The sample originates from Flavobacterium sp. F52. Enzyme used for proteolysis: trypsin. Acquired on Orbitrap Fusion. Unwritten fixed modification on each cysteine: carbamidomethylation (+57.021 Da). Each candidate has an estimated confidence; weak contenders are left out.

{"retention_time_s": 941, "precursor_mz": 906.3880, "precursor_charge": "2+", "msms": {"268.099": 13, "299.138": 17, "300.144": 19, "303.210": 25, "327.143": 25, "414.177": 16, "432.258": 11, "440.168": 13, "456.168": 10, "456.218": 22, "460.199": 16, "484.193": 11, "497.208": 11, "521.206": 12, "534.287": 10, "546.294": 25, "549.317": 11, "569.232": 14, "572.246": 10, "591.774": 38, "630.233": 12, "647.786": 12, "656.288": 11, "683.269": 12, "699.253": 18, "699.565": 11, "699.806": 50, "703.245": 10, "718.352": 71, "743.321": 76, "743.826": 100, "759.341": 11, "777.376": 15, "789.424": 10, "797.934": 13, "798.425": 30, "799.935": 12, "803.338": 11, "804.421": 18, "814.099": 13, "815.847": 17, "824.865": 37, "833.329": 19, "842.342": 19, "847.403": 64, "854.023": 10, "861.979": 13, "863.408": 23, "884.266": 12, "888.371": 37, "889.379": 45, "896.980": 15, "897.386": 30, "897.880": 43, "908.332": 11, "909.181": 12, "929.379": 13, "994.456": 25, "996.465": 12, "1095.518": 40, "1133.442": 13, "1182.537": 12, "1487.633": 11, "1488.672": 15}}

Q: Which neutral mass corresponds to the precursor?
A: 1810.761 Da. Working: subtract the proton mass 1.00728 from the m/z, then multiply by 2.

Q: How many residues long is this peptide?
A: The peptide has 15 residues.

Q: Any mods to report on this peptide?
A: No modification to report.

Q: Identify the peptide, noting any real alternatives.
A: YYSSESTFEGDNERK
Est. probability: 99%

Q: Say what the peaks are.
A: 743.826 [y13²⁺ isotope]; 743.321 [y13²⁺]; 718.352 [y6]; 847.403 [y7]; 699.806 [y12²⁺]; 897.880 [precursor-NH3²⁺]; 1095.518 [y9]; 591.774 [y10²⁺]; 824.865 [y14²⁺]; 897.386 [precursor-H2O²⁺]; 994.456 [y8]; 303.210 [y2]; 546.294 [y4]; 833.329 [b14²⁺]; 699.253 [b6-H2O]; 299.138 [a2]; 815.847 [y14-H2O²⁺]; 1133.442 [b10-H2O]; 630.233 [b5]; 1182.537 [y10]; 647.786 [y11-NH3²⁺]; 656.288 [y11²⁺]; 432.258 [y3]